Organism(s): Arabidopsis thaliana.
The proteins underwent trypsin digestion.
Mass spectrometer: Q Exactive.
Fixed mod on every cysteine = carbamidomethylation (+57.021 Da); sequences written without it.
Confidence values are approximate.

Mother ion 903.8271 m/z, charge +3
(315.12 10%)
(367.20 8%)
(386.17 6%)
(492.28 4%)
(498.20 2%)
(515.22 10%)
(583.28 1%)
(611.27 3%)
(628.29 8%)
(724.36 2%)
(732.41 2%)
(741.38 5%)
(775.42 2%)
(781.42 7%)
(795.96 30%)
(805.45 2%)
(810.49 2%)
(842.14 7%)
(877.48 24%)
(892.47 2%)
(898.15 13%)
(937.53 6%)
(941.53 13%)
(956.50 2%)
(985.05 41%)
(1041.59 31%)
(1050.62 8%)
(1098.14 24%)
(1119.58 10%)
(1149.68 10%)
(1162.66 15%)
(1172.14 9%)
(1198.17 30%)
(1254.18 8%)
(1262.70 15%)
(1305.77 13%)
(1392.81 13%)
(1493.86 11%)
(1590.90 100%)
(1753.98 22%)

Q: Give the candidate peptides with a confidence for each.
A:
- NAEAELLSKYPTSGVVLRPGFIYGK - confident

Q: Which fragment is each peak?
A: y3 = 367.20 | y7 = 781.42 | y8 = 937.53 | y9 = 1050.62 | y10 = 1149.68 | y12 = 1305.77 | y13 = 1392.81 | y14 = 1493.86 | y15 = 1590.90 | y15^2 = 795.96 | y16 = 1753.98 | y16^2 = 877.48 | y17^2 = 941.53 | y18^2 = 985.05 | y19^2 = 1041.59 | y20^2 = 1098.14 | y21^2 = 1162.66 | y22^2 = 1198.17 | y23^2 = 1262.70 | b4 = 386.17 | b5 = 515.22 | b6 = 628.29 | b7 = 741.38 | b9 = 956.50 | b10 = 1119.58 | b22^2 = 1172.14 | y23-17^2 = 1254.18 | b6-17 = 611.27 | b7-17 = 724.36 | prec-17^3 = 898.15 | LSKY internal = 492.28

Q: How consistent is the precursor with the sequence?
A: The calculated value is m/z 903.8252, and the resulting error is +2.1 ppm.

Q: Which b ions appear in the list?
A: b4, b5, b6, b7, b9, b10 and b22.

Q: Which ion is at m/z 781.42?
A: The ion y7 accounts for m/z 781.42: the last 7 residues (PGFIYGK), charge 1+.